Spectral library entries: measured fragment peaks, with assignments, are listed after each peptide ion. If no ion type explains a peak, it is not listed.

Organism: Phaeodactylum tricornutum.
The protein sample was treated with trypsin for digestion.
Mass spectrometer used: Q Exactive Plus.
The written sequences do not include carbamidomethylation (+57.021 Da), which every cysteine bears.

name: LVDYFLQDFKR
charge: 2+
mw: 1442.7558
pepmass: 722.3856
mz_array: [101.071, 120.081, 136.075, 175.119, 185.164, 213.159, 244.092, 251.102, 261.157, 279.097, 283.143, 303.212, 311.139, 328.186, 378.166, 450.281, 477.264, 539.249, 558.794, 565.309, 616.307, 676.339, 693.366, 806.450, 953.518, 1116.583, 1214.587, 1231.608]
intensity_array: [6, 33, 31, 39, 100, 36, 8, 18, 6, 15, 7, 6, 8, 47, 6, 24, 8, 6, 8, 16, 9, 7, 33, 49, 47, 27, 6, 69]
ion: ["immonium Q", "immonium F", "immonium Y", "y_1", "a_2", "b_2", "internal-QD", "internal-DY-CO", "internal-FL", "internal-DY", "internal-YF-CO", "y_2", "internal-YF", "b_3", "internal-VDY", "y_3", "y_7^2+", "internal-DYFL", "y_8^2+", "y_4", "y_9^2+", "y_5-NH3", "y_5", "y_6", "y_7", "y_8", "y_9-NH3", "y_9"]
P(correct): 99%

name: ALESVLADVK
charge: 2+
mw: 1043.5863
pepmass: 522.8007
mz_array: [84.045, 84.081, 86.097, 102.055, 129.102, 130.086, 147.112, 157.133, 185.128, 187.107, 215.138, 243.132, 246.180, 298.138, 300.154, 316.150, 361.207, 432.243, 545.327, 644.392, 731.428, 842.465, 860.468]
intensity_array: [5, 10, 100, 11, 14, 5, 12, 75, 32, 5, 4, 3, 17, 5, 8, 4, 7, 9, 12, 4, 12, 4, 12]
ion: ["immonium E-H2O", "immonium K-NH3", "immonium L/I", "immonium E", "y_1-H2O", "y_1-NH3", "y_1", "a_2", "b_2", "internal-SV", "internal-LE-CO", "internal-LE", "y_2", "internal-ESV-H2O", "internal-LAD", "internal-ESV", "y_3", "y_4", "y_5", "y_6", "y_7", "y_8-H2O", "y_8"]
P(correct): 99%